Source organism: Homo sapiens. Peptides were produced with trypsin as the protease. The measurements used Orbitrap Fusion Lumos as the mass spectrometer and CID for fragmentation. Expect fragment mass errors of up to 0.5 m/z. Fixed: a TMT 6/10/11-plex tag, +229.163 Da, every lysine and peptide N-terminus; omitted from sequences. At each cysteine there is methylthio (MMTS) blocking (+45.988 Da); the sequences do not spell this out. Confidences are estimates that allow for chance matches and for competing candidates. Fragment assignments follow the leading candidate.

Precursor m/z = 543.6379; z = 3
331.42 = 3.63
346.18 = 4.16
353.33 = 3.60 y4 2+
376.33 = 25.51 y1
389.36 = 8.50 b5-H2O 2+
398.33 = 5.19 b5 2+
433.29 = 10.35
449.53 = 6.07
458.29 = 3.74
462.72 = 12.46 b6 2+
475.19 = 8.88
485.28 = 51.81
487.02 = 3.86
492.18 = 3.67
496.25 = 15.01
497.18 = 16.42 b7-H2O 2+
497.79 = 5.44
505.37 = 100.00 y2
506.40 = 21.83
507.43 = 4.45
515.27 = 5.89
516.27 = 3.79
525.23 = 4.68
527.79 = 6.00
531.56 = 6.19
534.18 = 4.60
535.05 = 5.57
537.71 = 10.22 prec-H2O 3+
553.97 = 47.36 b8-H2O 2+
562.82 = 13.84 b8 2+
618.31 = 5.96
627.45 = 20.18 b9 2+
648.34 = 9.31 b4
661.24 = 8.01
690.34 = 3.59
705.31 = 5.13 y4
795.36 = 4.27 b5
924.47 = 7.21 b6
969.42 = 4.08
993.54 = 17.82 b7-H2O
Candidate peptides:
* GM[+15.9949]ITFESIEK, confident
Modified residues: oxidation on M2 | Formula: C67[13C]8H123N13[15N]2O22S | Neutral mass: 1627.892 Da